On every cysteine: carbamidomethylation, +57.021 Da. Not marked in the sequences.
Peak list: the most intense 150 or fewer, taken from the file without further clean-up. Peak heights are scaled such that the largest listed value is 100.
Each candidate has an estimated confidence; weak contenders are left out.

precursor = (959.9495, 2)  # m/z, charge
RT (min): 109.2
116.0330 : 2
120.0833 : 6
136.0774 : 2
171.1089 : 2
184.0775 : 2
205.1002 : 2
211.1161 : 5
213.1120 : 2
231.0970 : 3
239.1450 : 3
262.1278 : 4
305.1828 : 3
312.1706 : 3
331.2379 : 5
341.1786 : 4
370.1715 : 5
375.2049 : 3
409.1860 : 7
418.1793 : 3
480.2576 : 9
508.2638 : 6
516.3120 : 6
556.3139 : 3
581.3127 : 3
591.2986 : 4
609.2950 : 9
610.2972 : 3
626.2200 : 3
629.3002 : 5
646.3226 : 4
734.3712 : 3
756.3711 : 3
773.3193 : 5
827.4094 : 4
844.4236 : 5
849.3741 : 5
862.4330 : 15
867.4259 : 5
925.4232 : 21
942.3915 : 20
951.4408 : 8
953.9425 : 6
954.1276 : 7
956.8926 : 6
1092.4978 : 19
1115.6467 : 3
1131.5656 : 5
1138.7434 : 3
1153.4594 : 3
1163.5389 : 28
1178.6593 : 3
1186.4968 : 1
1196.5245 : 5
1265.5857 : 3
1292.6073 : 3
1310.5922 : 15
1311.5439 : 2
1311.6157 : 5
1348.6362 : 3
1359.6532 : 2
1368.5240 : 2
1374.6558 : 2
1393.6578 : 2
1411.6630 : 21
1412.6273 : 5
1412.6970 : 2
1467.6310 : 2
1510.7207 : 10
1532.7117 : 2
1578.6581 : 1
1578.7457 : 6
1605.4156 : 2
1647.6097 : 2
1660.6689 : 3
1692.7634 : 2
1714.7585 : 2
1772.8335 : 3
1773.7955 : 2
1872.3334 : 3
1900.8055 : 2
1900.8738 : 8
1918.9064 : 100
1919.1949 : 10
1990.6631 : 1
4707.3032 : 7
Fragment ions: 331.2379 y3 +AIK, 516.3120 y5 +NA, 1092.4978 y10, 1163.5389 y11 +A, 1310.5922 y12 +F, 1411.6630 y13 +T, 1510.7207 y14 +V, 205.1002 b2 +GF, 409.1860 b4 +GF, 508.2638 b5 +V, 609.2950 b6 +T, 756.3711 b7 +F, 827.4094 b8 +A, 1292.6073 y12-18, 1393.6578 y13-18, 591.2986 b6-18, 480.2576 a5, 581.3127 a6, 951.4408 precursor-17^2+, 1918.9064 precursor, 120.0833 immonium F, 610.2972 b6 M+1
Best hit: GFGFVTFADENSMNAAIK
Probability: 0.90
Mods: none
Theoretical neutral mass: 1917.8931 Da
Intensity explained: 50%
Bonds covered: 8 of 17
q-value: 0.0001
Order not shown by the fragments: G1-F2, G3-F4, D9-M13, N14-A15, A16-K18

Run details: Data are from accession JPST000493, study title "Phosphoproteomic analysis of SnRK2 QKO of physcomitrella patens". Conditions of this sample: organism: Physcomitrella patens. Proteins were cut into peptides with trypsin. The data come from TripleTOF 5600.